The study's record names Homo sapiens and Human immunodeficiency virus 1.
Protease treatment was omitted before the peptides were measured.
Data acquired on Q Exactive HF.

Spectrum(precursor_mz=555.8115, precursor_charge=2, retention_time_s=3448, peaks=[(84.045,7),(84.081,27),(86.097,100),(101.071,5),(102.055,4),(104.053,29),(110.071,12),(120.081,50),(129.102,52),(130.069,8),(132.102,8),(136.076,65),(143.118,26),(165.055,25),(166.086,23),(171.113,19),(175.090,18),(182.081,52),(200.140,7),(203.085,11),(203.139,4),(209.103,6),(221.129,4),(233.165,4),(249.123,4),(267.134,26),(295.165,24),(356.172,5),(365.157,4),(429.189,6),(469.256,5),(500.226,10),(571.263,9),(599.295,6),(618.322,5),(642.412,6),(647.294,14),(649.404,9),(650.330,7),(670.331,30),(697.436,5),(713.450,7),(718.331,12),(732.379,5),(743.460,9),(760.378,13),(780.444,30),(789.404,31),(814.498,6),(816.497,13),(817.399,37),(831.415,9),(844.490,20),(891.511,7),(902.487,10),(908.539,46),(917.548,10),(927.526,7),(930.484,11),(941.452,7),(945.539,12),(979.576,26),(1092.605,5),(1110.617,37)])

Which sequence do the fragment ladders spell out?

Neutral precursor mass: 1109.608 Da, from m/z 555.8115 at charge 2+.

y ions read from the C-terminal end; the starting point is water plus a proton (19.018):
y1 166.086: +147.068 = F
y2 267.134: +101.048 = T
y 649.404: +382.270 = unidentified residues
y 780.444: +131.040 = M
y 908.539: +128.095 = K
y 979.576: +71.037 = A
Mass difference, last y ion to MH+: 131.04 = M

Stepping through the b ions from the N-terminus, beginning from a proton (1.007):
b2 203.085: +202.078 = perhaps A + M, or C + V, or D + S, or T + T (order unknown)
b 618.322: +415.237 = unidentified residues
b 844.490: +226.168 = possibly L/I + L/I
b 945.539: +101.049 = T
From the end of the b ladder to the whole peptide (MH+, less water): 147.07 = F

Across the two ladders, b 618.322 to the complement of y 649.404: 156.10 = R

So far the sequence reads MAKMR[gap 226.168]TF, with masses in place of the unread parts.

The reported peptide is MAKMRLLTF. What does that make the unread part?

226.168 = LL (calculated 226.168)
Peptide mass: 1109.609 Da (calculated).

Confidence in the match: very strong, 99%
Fragment assignments: 166.086 y1 | 267.134 y2 | 649.404 y5 | 780.444 y6 | 908.539 y7 | 979.576 y8 | 203.085 b2 | 618.322 b5 | 844.490 b7 | 945.539 b8 | 249.123 y2-18 | 891.511 y7-17 | 927.526 b8-18 | 175.090 a2 | 816.497 a7 | 917.548 a8 | 1110.617 p | 84.081 immonium K-17 | 86.097 immonium L/I | 104.053 immonium M | 120.081 immonium F